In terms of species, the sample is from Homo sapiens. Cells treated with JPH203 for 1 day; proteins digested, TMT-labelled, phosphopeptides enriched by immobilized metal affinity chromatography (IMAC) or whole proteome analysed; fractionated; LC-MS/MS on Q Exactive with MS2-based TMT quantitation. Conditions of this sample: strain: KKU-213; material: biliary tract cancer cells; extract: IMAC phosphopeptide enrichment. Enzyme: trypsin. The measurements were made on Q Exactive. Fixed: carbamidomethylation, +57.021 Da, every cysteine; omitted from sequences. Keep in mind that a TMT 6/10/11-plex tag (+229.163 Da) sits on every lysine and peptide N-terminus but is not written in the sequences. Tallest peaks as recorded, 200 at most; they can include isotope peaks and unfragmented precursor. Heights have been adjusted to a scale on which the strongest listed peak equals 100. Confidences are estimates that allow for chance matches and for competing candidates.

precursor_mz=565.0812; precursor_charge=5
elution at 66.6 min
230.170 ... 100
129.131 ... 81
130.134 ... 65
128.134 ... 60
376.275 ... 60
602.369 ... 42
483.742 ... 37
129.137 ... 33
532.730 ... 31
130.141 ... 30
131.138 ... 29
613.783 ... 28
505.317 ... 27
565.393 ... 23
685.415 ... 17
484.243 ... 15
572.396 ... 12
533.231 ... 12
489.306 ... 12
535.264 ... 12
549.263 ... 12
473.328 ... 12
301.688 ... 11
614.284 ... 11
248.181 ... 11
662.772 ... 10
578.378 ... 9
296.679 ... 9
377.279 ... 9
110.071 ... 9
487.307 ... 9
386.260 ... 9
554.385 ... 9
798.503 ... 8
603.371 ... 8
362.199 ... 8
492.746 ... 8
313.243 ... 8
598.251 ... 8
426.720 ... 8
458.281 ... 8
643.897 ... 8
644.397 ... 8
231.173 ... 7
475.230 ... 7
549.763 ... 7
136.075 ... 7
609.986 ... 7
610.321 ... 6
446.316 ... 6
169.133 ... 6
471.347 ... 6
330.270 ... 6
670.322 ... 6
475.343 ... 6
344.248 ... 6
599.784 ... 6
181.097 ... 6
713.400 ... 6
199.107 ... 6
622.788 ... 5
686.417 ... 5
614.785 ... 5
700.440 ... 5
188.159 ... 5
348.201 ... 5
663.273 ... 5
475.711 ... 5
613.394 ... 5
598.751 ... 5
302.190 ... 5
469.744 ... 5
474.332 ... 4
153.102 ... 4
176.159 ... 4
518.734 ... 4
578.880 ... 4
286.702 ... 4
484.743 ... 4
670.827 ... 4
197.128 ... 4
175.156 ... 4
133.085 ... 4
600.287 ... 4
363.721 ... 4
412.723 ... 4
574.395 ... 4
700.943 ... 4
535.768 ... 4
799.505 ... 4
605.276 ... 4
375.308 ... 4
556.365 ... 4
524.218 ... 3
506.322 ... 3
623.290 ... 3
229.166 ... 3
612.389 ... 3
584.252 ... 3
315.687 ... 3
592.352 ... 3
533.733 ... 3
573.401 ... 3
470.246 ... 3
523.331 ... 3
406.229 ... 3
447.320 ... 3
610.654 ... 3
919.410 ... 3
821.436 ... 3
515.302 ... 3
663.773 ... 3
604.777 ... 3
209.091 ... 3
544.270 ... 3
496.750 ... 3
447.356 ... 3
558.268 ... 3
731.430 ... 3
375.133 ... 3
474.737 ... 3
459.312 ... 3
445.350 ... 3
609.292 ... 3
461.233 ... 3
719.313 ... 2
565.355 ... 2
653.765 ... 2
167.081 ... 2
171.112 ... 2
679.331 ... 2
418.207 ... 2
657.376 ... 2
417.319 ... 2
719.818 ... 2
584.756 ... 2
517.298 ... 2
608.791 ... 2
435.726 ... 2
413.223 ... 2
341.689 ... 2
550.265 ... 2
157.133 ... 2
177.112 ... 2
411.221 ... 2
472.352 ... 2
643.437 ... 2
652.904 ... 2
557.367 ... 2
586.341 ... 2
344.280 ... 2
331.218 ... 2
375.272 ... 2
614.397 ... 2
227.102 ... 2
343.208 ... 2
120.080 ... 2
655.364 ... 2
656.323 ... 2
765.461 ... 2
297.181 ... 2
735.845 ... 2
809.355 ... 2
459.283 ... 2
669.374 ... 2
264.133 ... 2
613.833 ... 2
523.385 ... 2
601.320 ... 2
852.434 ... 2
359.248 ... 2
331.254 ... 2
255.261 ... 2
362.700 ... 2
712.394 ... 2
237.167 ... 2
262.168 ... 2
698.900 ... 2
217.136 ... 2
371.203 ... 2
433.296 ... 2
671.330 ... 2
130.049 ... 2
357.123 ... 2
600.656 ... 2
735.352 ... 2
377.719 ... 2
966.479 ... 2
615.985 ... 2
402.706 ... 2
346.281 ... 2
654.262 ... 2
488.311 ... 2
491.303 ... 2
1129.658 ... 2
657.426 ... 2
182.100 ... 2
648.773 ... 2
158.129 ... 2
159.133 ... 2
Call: RHS[+79.9663]MENMELMKLT[+79.9663]PEK
Assignment confidence: firm
Monoisotopic mass: 2820.3747 Da | Precursor mass error: -1.8 ppm | Share of listed intensity explained: 66% | Measured neutral mass: 2820.370 Da | Stretches of unproven order: R1-H2, S3-E5, M10-T13
Interpreted peaks: 376.28 = y1 | 505.32 = y2 | 602.37 = y3 | 301.69 = y3++ | 523.33 = b2 | 262.17 = b2++ | 475.71 = b5++ | 532.73 = b6++ | 598.25 = b7++ | 662.77 = b8++ | 719.31 = b9++ | 359.25 = y1-NH3 | 487.31 = y2-H2O | 343.21 = y4-H3PO4++ | 578.38 = y6-H3PO4++ | 643.90 = y7-H3PO4++ | 700.44 = y8-H3PO4++ | 592.35 = b3-H3PO4 | 296.68 = b3-H3PO4++ | 362.20 = b4-H3PO4++ | 852.43 = b5-H3PO4 | 426.72 = b5-H3PO4++ | 966.48 = b6-H3PO4 | 483.74 = b6-H3PO4++ | 524.22 = b6-NH3++ | 549.26 = b7-H3PO4++ | 613.78 = b8-H3PO4++ | 653.77 = b8-H2O++ | 670.32 = b9-H3PO4++ | 735.85 = b10-H3PO4++ | 199.11 = int(PE-CO) | 209.09 = int(PE-H2O) | 227.10 = int(PE) | 357.12 = int(MEN-H2O) | 375.13 = int(MEN) | 471.35 = int(KL) | 489.31 = int(MK) | 731.43 = int(ELMK) | 110.07 = Imm-H | 230.17 = tag ion | 128.13 = reporter | 129.13 = reporter | 129.14 = reporter | 130.13 = reporter | 130.14 = reporter | 131.14 = reporter | 231.17 = tag ion M+1 | 297.18 = b3-H3PO4++ M+1 | 302.19 = y3++ M+1 | 362.70 = b4-H3PO4++ M+1 | 377.28 = y1 M+1 | 472.35 = int(KL) M+1 | 484.24 = b6-H3PO4++ M+1 | 484.74 = b6-H3PO4++ M+2 | 488.31 = y2-H2O M+1 | 506.32 = y2 M+1 | 533.23 = b6++ M+1 | 533.73 = b6++ M+2 | 549.76 = b7-H3PO4++ M+1 | 550.27 = b7-H3PO4++ M+2 | 578.88 = y6-H3PO4++ M+1 | 598.75 = b7++ M+1 | 603.37 = y3 M+1 | 614.28 = b8-H3PO4++ M+1 | 614.79 = b8-H3PO4++ M+2 | 644.40 = y7-H3PO4++ M+1 | 654.26 = b8-H2O++ M+1 | 663.27 = b8++ M+1 | 663.77 = b8++ M+2 | 670.83 = b9-H3PO4++ M+1 | 671.33 = b9-H3PO4++ M+2 | 700.94 = y8-H3PO4++ M+1 | 719.82 = b9++ M+1